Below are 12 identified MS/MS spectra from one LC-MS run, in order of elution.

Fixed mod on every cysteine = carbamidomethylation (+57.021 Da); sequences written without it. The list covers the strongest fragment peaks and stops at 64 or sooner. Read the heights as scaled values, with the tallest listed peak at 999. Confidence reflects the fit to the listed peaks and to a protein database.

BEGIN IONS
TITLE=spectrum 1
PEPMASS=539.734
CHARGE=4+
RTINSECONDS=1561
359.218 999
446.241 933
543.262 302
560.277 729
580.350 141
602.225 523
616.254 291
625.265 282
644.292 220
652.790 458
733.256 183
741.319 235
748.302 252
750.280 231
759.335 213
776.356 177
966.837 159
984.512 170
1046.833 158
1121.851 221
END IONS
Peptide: SHDFDMKTETGMDTNSPSR
Est. probability: 0.90
Neutral mass: 2154.907 Da | Order taken from the database: S1-D5, K7-G11, S16-R19
What each peak is:
ion	m/z
y4	446.24
y5-NH3	543.26
y5	560.28
b5	602.23
b11-H2O 2+	616.25
b11 2+	625.27
y6-NH3	644.29
b6	733.26
b13 2+	748.30
y7-NH3	759.34
y7	776.36

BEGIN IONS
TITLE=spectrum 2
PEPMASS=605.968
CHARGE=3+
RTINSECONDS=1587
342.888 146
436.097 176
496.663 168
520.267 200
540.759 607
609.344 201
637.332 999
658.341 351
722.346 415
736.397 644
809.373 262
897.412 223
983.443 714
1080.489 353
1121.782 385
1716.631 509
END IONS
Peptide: THLADVVPSSSPTTM[Oxidation]EK
Est. probability: 0.90
Neutral mass: 1814.882 Da | Order taken from the database: T1-V6, P12-K17
What each peak is:
ion	m/z
b6	637.33
y6-CH4SO	658.34
y6	722.35
b7	736.40
y7	809.37
y9	983.44
y10	1080.49

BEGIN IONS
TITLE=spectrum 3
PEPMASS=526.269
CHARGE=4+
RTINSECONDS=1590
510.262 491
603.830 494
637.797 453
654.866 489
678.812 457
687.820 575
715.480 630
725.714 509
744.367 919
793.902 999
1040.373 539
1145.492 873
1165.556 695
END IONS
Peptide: SIDSLVITKM[Oxidation]DGTTNEHPK
Est. probability: 0.90
Neutral mass: 2101.047 Da | Order taken from the database: S1-L5, T8-K9, M10-N15, E16-K19
What each peak is:
ion	m/z
y4	510.26
y12-H2O 2+	678.81
y12 2+	687.82
y13 2+	744.37
y14 2+	793.90
y10	1145.49

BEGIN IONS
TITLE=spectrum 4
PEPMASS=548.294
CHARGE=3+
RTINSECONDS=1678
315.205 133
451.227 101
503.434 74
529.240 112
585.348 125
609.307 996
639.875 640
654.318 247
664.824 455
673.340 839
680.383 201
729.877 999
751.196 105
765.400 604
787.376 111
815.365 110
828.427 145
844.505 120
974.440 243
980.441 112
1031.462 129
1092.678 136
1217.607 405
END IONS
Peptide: IALQGSGGDRELMAPK
Est. probability: 0.90
Neutral mass: 1641.860 Da | Order taken from the database: G5-M13, A14-K16
What each peak is:
ion	m/z
y3	315.21
y12 2+	609.31
y13-NH3 2+	664.82
y13 2+	673.34
y14 2+	729.88
y15 2+	765.40
y12	1217.61

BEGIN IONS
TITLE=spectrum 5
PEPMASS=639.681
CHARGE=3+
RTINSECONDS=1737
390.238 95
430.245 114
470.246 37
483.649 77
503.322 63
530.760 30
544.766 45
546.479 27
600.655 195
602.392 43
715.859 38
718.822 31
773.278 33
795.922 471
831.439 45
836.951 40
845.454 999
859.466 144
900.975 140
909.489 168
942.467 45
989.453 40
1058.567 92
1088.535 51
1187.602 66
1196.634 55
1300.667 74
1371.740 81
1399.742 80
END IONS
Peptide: VQVSNRLSSSPCVLVSGK
Est. probability: 0.90
Neutral mass: 1916.021 Da | Order taken from the database: S4-S10, P11-C12, V15-K18
What each peak is:
ion	m/z
y4	390.24
y8 2+	430.25
int(PCVL)	470.25
y5	503.32
y6	602.39
y15 2+	795.92
y16-NH3 2+	836.95
y16 2+	845.45
y17-NH3 2+	900.98
y17 2+	909.49
b10	1058.57
y13-H2O	1371.74

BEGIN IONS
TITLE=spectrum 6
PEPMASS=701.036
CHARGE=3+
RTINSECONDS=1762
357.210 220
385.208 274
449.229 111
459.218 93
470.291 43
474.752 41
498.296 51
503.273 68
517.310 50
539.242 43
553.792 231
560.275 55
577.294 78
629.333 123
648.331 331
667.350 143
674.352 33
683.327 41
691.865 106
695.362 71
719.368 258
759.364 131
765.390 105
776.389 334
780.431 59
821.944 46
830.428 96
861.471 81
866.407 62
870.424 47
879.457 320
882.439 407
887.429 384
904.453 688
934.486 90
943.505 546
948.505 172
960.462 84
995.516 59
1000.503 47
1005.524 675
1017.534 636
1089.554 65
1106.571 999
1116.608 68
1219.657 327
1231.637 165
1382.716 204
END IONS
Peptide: SQKDIFYITGSSKEQLEK
Est. probability: 0.99
Neutral mass: 2100.086 Da | Order taken from the database: S1-Q2, S12-K18
What each peak is:
ion	m/z
b4	459.22
y8 2+	474.75
y9 2+	503.27
y10 2+	553.79
b10 2+	577.29
y16 3+	629.33
y12 2+	691.87
p-NH3 3+	695.36
b6	719.37
y13 2+	765.39
y14 2+	821.94
y7	861.47
y15 2+	879.46
b7	882.44
b16-H2O 2+	904.45
y16-H2O 2+	934.49
y16 2+	943.51
y8	948.51
b8	995.52
y9	1005.52
y10-NH3	1089.55
y10	1106.57
y11	1219.66
y12	1382.72

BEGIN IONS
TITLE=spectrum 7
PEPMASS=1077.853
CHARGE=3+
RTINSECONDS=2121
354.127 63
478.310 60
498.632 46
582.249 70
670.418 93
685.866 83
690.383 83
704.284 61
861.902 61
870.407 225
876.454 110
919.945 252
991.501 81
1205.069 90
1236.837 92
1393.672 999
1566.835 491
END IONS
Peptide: SHELDLKNESDIDKDVPTGFDGEPDFLAK
Est. probability: 0.90
Neutral mass: 3230.537 Da | Order taken from the database: S1-D5, L6-K7, N8-D15, P17-D21, G22-E23, P24-D25, F26-K29
What each peak is:
ion	m/z
y4	478.31
b5	582.25
y6	690.38
b15-NH3 2+	861.90
b15 2+	870.41
y8	876.45
b16 2+	919.95
y22 2+	1205.07
y13	1393.67

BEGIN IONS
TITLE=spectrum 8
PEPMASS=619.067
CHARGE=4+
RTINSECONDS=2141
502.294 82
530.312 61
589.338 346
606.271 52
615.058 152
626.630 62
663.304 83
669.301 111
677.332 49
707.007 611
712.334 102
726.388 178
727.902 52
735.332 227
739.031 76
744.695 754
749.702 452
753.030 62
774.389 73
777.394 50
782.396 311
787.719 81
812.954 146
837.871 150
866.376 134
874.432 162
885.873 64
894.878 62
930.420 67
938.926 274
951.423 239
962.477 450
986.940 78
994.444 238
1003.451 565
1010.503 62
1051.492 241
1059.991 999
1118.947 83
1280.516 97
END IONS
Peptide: KIILEEMEREFEEAHSGINAK
Est. probability: 0.90
Neutral mass: 2472.239 Da | Order taken from the database: E6-E12, E13-A14, G17-K21
What each peak is:
ion	m/z
y5	502.29
y6	589.34
y17 3+	669.30
y18 3+	707.01
y7	726.39
y19 3+	744.70
b12 2+	774.39
y20 3+	782.40
b14 2+	874.43
y16-NH3 2+	930.42
y16 2+	938.93
y17-H2O 2+	994.44
y17 2+	1003.45
y18-NH3 2+	1051.49
y18 2+	1059.99

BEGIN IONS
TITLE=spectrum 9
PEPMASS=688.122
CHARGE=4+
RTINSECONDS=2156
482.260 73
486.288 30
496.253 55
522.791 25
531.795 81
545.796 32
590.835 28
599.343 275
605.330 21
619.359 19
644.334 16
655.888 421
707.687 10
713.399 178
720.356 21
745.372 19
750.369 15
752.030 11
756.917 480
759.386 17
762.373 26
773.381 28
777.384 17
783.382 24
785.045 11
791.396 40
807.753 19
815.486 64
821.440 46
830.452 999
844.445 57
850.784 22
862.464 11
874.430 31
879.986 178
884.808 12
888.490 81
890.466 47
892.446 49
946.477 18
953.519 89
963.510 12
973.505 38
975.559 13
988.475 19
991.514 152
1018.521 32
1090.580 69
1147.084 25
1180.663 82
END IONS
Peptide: VTKKEEEFVFSDIPERPVPSLFR
Est. probability: 0.99
Neutral mass: 2748.459 Da | Order taken from the database: V1-K3, P14-E15, P17-V18, P19-R23
What each peak is:
ion	m/z
y8 2+	486.29
b8 2+	496.25
b9 2+	545.80
y10-NH3 2+	590.84
y10 2+	599.34
y5	619.36
y11 2+	655.89
y12 2+	713.40
b12 2+	720.36
y13 2+	756.92
y20 3+	807.75
y7	815.49
y14-H2O 2+	821.44
y14 2+	830.45
b7	844.45
y15 2+	879.99
y16 2+	953.52
b8-H2O	973.51
b8	991.51
b9	1090.58
y19 2+	1147.08
y10-NH3	1180.66

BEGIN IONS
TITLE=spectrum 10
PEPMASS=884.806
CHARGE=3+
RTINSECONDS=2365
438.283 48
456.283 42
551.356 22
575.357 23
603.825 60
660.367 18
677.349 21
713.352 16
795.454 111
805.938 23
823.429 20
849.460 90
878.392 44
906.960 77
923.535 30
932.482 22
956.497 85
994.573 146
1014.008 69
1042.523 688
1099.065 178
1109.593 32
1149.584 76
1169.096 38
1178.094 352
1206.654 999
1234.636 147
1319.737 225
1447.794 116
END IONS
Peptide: AIIGTIGDVDSYQLPDAKGYSSLLR
Est. probability: 0.99
Neutral mass: 2651.396 Da | Order taken from the database: A1-I2, I6-G7, K18-Y20, S21-R25
What each peak is:
ion	m/z
b5	456.28
b6-H2O	551.36
y5	575.36
y11 2+	603.83
y12 2+	660.37
y14 2+	805.94
y23 3+	823.43
y15 2+	849.46
y16 2+	906.96
y8	923.54
y17 2+	956.50
y9	994.57
y18 2+	1014.01
y20 2+	1099.07
y10	1109.59
y21 2+	1149.58
y22-H2O 2+	1169.10
y22 2+	1178.09
y11	1206.65
y23 2+	1234.64
y12	1319.74
y13	1447.79

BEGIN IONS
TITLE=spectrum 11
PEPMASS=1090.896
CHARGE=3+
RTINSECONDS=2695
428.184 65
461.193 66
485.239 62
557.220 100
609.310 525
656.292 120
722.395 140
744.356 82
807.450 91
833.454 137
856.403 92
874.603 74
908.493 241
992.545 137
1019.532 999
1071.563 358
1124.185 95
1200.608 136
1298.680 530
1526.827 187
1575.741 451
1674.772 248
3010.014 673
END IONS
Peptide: SVYLRDVWPSNEEVAQVVQYSVLPSMFK
Est. probability: 0.90
Neutral mass: 3269.666 Da | Order taken from the database: S1-V7, P9-E13, V14-V17, V18-Q19, S21-V22, P24-K28
What each peak is:
ion	m/z
int(PSNEE)	557.22
y5	609.31
int(PSNEEV)	656.29
y6	722.40
b7	833.45
y8	908.49
b8	1019.53
y9	1071.56
y11	1298.68
b13	1575.74

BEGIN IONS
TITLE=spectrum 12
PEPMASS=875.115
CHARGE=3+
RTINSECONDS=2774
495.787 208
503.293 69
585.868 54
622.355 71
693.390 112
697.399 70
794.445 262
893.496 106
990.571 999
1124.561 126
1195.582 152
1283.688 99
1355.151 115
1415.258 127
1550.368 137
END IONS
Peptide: AFDYGDWIKVFGAYPVTATNLFK
Est. probability: 0.90
Neutral mass: 2622.323 Da | Order taken from the database: A1-V10, F11-Y14, T19-K23
What each peak is:
ion	m/z
y9 2+	495.79
y5	622.36
y6	693.39
y7	794.45
y8	893.50
y9	990.57
b10	1195.58

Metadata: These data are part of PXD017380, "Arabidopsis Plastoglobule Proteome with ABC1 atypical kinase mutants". Organism of origin: Arabidopsis thaliana. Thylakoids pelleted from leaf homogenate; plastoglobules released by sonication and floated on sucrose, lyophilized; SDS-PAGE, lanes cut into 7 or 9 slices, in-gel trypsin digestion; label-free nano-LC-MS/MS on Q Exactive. Conditions of this sample: strain: Col-0; time: 2.5 weeks growth; medium: soil, 16 hour photoperiod. The enzyme used for digestion was trypsin. Analysis was carried out on Q Exactive.